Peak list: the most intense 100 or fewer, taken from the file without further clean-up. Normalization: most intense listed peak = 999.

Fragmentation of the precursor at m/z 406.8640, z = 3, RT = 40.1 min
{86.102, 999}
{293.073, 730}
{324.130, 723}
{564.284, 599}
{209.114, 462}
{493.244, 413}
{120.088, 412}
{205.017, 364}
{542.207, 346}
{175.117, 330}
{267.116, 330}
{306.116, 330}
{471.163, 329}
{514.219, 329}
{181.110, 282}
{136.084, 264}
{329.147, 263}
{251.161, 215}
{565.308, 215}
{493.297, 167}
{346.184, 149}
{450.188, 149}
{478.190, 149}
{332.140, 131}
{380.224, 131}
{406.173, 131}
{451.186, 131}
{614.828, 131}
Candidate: HADM[+15.9949]AIAFGNR, probability 99%
PTMs: oxidation on M4 | Elemental formula: C51H79N17O16S | Error: +7.4 ppm | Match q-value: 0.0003 | From protein: 4-hydroxy-3-methylbut-2-en-1-yl diphosphate synthase (flavodoxin) (ispG, O25342) | Location: 309-319 | Organism: Helicobacter pylori
Assignments: {"175.12": "y1", "346.18": "y3", "493.24": "y4", "564.28": "y5", "324.13": "b3", "471.16": "b4", "542.21": "b5", "306.12": "b3-H2O", "514.22": "b10-NH3²⁺", "181.11": "a2"}

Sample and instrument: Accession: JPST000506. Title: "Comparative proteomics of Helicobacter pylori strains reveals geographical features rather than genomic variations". The sample: organism: Helicobacter pylori. Digestion of the proteins employed trypsin.